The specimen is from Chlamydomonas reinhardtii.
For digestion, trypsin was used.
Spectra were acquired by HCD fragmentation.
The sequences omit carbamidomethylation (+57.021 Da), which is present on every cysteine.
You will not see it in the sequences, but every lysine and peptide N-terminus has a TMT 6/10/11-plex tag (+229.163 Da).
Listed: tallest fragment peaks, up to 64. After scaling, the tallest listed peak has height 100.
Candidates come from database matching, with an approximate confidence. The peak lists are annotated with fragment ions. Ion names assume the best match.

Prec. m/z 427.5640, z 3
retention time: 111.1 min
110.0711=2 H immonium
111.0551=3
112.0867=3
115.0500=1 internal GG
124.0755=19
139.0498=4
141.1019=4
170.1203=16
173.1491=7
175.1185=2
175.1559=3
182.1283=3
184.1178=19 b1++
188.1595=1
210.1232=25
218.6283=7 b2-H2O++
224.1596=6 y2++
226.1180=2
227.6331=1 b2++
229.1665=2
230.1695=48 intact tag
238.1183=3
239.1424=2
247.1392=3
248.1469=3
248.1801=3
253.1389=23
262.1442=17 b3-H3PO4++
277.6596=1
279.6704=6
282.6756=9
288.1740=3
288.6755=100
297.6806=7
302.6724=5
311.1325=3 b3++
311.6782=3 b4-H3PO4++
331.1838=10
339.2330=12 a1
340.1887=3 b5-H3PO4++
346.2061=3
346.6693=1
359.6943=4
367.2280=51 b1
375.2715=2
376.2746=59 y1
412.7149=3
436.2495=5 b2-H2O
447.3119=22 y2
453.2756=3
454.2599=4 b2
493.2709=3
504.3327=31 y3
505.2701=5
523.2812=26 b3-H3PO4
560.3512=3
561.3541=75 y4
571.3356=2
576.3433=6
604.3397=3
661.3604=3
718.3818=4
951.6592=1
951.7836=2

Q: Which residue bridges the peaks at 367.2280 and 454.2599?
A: They sit 87.0319 apart, and that matches serine (S) (residue mass 87.0320).

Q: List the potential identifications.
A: HSS(+79.97)VGGAK 0.95

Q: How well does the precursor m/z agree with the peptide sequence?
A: Error +0.8 ppm vs. calculated m/z 427.5637.

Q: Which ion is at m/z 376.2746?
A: The identity of the m/z 376.2746 peak is y1: the last residue (K), charge 1+.